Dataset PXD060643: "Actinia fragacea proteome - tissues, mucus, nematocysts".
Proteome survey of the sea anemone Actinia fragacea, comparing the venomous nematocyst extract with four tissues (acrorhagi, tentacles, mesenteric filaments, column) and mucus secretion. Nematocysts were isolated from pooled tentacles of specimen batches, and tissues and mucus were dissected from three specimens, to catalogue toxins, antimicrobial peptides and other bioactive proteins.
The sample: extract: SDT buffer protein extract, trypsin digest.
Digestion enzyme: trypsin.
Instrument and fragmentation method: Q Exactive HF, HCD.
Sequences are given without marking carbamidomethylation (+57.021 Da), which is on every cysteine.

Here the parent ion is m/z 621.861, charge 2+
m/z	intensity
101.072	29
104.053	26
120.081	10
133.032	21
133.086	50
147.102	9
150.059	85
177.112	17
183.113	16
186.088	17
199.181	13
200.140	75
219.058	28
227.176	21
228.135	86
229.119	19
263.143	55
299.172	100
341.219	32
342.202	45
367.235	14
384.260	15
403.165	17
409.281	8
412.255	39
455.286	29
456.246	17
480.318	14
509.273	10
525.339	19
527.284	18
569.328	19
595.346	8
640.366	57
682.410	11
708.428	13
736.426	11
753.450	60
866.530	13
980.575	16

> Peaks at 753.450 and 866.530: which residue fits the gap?
Peak-to-peak difference 113.080; matches leucine or isoleucine (L/I), residue mass 113.084.

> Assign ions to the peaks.
101.072 [immonium Q] | 104.053 [immonium M] | 150.059 [y_1] | 186.088 [int(GQ)] | 199.181 [int(IL-28)] | 200.140 [int(IN-28)] | 227.176 [int(IL)] | 228.135 [int(IN)] | 229.119 [int(LD)] | 263.143 [y_2] | 299.172 [b_3] | 341.219 [int(LIN)] | 342.202 [int(ILD)] | 384.260 [a_4] | 412.255 [b_4] | 455.286 [int(ILDL)] | 456.246 [int(DLIN)] | 525.339 [b_5] | 640.366 [b_6] | 736.426 [b_7-17] | 753.450 [b_7] | 866.530 [b_8] | 980.575 [b_9]

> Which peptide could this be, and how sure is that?
* IGQILDLINLM (confidence 0.99)

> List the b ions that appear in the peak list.
b3, b4, b5, b6, b7, b8 and b9.

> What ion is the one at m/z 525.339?
The ion b_5 accounts for m/z 525.339: the first 5 residues (IGQIL), charge 1+.

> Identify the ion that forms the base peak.
At m/z 299.172 the ion is b_3, which denotes the first 3 residues (IGQ), charge 1+.

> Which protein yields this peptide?
Chitinase-3-like protein 1 (LOC116288313, A0A6P8H3L0, Actinia tenebrosa), residues 201 to 211.